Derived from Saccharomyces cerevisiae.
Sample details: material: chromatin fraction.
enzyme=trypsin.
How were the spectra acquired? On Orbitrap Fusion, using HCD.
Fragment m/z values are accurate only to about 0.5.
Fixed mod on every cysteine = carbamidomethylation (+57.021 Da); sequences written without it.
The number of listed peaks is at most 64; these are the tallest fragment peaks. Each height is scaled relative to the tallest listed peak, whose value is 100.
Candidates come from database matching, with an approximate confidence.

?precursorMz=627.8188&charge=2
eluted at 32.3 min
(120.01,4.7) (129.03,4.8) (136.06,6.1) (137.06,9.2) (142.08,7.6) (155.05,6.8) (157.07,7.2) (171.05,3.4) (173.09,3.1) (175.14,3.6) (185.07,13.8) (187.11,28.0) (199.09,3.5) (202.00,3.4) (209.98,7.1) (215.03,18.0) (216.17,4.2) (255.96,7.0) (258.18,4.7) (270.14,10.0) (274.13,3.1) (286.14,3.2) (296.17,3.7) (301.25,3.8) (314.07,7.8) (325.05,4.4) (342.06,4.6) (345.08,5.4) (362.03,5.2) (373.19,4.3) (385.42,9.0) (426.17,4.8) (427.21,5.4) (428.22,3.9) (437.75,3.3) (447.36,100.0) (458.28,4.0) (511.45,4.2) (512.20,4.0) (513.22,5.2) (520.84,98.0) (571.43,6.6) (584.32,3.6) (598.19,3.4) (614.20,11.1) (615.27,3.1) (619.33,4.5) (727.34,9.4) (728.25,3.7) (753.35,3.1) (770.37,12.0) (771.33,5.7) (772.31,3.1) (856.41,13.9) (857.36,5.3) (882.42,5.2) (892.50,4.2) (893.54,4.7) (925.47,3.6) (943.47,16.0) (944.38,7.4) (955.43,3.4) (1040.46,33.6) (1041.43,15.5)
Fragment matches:
m/z 155.05: y1 +K[Label:13C(6)15N(2)]
m/z 270.14: y2 +D
m/z 513.22: y4 +QD
m/z 614.20: y5 +T
m/z 727.34: y6 +L
m/z 856.41: y7 +E
m/z 943.47: y8 +S
m/z 1040.46: y9 +P
m/z 520.84: y9^2
m/z 215.03: b2 +IT
m/z 137.06: y1-18
m/z 925.47: y8-18
m/z 187.11: a2
m/z 615.27: y5 iso1
m/z 728.25: y6 iso1
m/z 857.36: y7 iso1
m/z 944.38: y8 iso1
m/z 1041.43: y9 iso1
Best match: ITPSELTQDDK[Label:13C(6)15N(2)]
Estimated probability: 99%
Modified residues: a heavy SILAC label on K11
Elemental formula: C46[13C]6H87N11[15N]2O22
Precursor mass error: -0.0 ppm
Explained intensity: 48%
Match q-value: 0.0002
Organism: Saccharomyces cerevisiae
Observed mass: 1253.623 Da
Order not fixed by the main ion series: I1-T2, Q8-D9